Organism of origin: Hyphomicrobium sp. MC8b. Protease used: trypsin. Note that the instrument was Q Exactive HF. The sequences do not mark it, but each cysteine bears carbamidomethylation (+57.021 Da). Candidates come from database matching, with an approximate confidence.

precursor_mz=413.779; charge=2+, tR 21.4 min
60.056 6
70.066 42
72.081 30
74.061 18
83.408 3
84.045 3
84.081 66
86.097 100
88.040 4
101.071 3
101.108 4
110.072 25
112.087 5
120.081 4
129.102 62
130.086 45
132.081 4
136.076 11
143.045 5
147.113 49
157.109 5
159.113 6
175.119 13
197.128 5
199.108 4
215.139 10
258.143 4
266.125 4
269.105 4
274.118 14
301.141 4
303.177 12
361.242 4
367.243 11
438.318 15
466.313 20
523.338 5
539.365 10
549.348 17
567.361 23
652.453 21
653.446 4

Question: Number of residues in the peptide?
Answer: Number of residues: 7.

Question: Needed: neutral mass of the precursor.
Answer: It comes to 825.543 Da, via (m/z − 1.00728) × 2.

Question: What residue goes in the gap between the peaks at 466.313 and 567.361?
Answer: Here the gap is 101.048, a match for threonine (T) with its residue mass of 101.048.

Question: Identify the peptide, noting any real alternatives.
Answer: {"RPLVTLK": "probable, 85%", "something unlisted": "unlikely, 15%"}

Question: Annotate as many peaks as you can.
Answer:
147.113,y1
361.242,y3
367.243,b3
466.313,b4
567.361,b5
129.102,y1-H2O
130.086,y1-NH3
549.348,b5-H2O
438.318,a4
539.365,a5
197.128,internal TL-H2O
215.139,internal TL
70.066,immonium P
72.081,immonium V
74.061,immonium T
84.081,immonium K-NH3
86.097,immonium L/I
101.108,immonium K
112.087,immonium R-NH3

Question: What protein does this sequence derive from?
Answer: Riboflavin biosynthesis protein RibD (SAMN04488557_1926, A0A1I7NF69, Hyphomicrobium facile), residues 155 to 161.

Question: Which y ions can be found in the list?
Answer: y1 and y3.

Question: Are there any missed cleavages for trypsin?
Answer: No site was missed.